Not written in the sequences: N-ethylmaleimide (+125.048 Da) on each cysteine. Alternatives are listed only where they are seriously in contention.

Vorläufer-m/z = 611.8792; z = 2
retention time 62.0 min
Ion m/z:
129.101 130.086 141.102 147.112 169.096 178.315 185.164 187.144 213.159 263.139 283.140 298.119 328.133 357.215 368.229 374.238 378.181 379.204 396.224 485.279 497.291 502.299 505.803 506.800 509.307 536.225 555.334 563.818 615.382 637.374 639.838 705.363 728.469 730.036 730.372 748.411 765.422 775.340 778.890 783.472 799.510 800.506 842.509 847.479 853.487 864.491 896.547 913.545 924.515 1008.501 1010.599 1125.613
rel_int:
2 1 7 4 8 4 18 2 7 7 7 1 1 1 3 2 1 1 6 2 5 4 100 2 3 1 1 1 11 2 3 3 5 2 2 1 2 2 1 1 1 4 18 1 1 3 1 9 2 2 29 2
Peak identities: 147.11 [y1 +K], 374.24 [y3 +QV], 502.30 [y4 +Q], 615.38 [y5 +I], 728.47 [y6 +L], 842.51 [y7 +N], 913.55 [y8 +A], 1010.60 [y9 +P], 505.80 [y9^2], 555.33 [y10^2 +V], 213.16 [b2 +LV], 129.10 [y1-H2O], 130.09 [y1-NH3], 357.22 [y3-NH3], 485.28 [y4-NH3], 497.29 [y9-NH3^2], 185.16 [a2], 141.10 [internal PA-CO], 169.10 [internal PA], 283.14 [internal PAN], 396.22 [internal PANL], 509.31 [internal PANLI]
Top hit: LVPANLIQQVK - 0.99
Modified residues: none; Calculated monoisotopic mass: 1221.7445 Da; Intensity explained: 81%; Measured neutral mass: 1221.744 Da; Order not shown by the fragments: Q9-V10

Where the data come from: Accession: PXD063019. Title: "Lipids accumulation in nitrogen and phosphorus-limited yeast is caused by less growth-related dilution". Organisms in this study: Yarrowia lipolytica and Rhodotorula toruloides. Sample details: strain: IFO0880; material: cells; method: label-free data-dependent acquisition, Orbitrap Fusion Lumos. Proteolysis was carried out with trypsin. Fragmentation = HCD.